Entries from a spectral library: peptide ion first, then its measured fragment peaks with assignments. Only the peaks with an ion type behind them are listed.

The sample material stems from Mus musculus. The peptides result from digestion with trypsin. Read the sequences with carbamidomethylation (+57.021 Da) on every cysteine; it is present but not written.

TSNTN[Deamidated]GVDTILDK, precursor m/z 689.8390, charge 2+
129.102(100) [y1-H2O]
130.086(13) [y1-NH3]
147.113(28) [y1]
161.092(25) [a2]
171.077(13) [b2-H2O]
188.103(17) [NT-CO internal]
189.087(26) [b2]
202.082(10) [SN internal]
216.098(20) [NT internal]
244.127(15) [y2-H2O]
262.139(26) [y2]
285.119(10) [b3-H2O]
303.127(9) [b3]
357.213(26) [y3-H2O]
375.224(30) [y3]
404.178(9) [b4]
488.312(10) [y4]
586.794(16) [y11-H2O^2+]
587.286(22) [y11-NH3^2+]
589.357(16) [y5]
680.839(45) [p-H2O^2+]
704.383(29) [y6]
803.454(11) [y7]
860.471(28) [y8]
975.498(69) [y9]
1058.533(9) [y10-H2O]
1076.548(28) [y10]
1190.588(9) [y11]
Estimated confidence: secure